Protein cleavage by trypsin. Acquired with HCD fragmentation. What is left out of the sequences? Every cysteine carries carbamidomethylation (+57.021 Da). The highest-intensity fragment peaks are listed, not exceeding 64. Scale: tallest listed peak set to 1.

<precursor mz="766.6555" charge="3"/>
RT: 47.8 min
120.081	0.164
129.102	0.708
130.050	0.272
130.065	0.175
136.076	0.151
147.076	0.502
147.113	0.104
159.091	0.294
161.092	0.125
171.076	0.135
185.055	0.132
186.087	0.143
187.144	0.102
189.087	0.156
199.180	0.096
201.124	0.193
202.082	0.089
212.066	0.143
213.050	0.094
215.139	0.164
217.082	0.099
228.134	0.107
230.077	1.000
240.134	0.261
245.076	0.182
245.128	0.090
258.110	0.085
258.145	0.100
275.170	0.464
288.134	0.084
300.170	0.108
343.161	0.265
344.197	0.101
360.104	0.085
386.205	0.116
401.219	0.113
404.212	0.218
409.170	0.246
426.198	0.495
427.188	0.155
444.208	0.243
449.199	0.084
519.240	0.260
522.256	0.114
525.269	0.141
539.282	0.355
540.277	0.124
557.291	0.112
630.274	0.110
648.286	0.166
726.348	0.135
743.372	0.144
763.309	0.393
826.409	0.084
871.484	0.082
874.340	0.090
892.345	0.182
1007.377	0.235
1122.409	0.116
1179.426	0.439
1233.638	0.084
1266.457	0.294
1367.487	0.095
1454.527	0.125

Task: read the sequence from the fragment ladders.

For precursor m/z 766.6555 and charge 3+: neutral mass 2296.945 Da.

y ladder, read from the C-terminal end, beginning with water plus a proton (19.018):
y1 147.076: +128.058 = Q
y2 275.170: +128.094 = K
y3 404.212: +129.042 = E
y4 519.240: +115.028 = D
y5 648.286: +129.046 = E
y6 763.309: +115.023 = D
y7 892.345: +129.036 = E
y8 1007.377: +115.032 = D
y9 1122.409: +115.032 = D
y10 1179.426: +57.017 = G
y11 1266.457: +87.031 = S
y13 1454.527: +188.070 = a mass that would fit G + M, or S + T
Between the last y ion and the whole peptide (MH+): 843.42 = a gap that this step does not resolve

b ions read from the N-terminal end; the starting point is a proton (1.007):
b2 230.077: +229.070 = a mass that would fit D + N
b3 343.161: +113.084 = L/I
b4 444.208: +101.047 = T
b5 557.291: +113.083 = L/I
b6 743.372: +186.081 = W

From b 743.372, y 1454.527 and the neutral mass: 101.06 = T

Partial sequence: [229.070 Da]LTLWT[188.070 Da]SGDDEDEDEKQ. L is written for L/I.

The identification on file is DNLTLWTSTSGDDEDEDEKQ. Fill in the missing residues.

The gap of 229.070 is DN, calculated 229.070.
The gap of 188.070 is ST, calculated 188.080.
Peptide mass: 2296.946 Da (calculated).

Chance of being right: 99%
Marked peaks:
147.076  y1
275.170  y2
404.212  y3
519.240  y4
648.286  y5
763.309  y6
892.345  y7
1007.377  y8
1122.409  y9
1179.426  y10
1266.457  y11
1454.527  y13
230.077  b2
343.161  b3
444.208  b4
557.291  b5
743.372  b6
130.050  y1-NH3
258.145  y2-NH3
386.205  y3-H2O
630.274  y5-H2O
874.340  y7-H2O
212.066  b2-H2O
213.050  b2-NH3
426.198  b4-H2O
539.282  b5-H2O
726.348  b6-NH3
826.409  b7-H2O
202.082  a2
161.092  internal-TS-CO
171.076  internal-TS-H2O
187.144  internal-LT-CO
189.087  internal-TS
215.139  internal-LT
217.082  internal-DE-CO
228.134  internal-NL
245.076  internal-DE
288.134  internal-WT
300.170  internal-LW
360.104  internal-DDE
401.219  internal-TLW
159.091  immonium W